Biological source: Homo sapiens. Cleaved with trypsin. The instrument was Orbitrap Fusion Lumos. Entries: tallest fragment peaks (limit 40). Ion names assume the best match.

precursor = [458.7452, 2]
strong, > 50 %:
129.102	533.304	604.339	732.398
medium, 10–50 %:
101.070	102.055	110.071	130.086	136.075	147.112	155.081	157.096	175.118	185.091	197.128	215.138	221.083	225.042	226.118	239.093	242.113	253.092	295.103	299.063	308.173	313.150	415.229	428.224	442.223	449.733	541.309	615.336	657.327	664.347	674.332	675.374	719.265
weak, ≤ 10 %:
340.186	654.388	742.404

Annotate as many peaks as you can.
mz,ion
732.398,y8
604.339,y6
533.304,y5
157.096,a2
415.229,y9 2+
175.118,y1
675.374,y7
242.113,b3
185.091,b2
197.128,int LT-H2O
226.118,int PGA
313.150,b4
215.138,int LT
155.081,int PG

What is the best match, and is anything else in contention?
SPGAAGLTSR - near certain, 99%
Apparently also in the isolation window: KGDEC(+57.02)ELLGHSK (3+, m/z 458.22): y1 147.112, y4 428.224, y5 541.309, y6 654.388, b6 719.265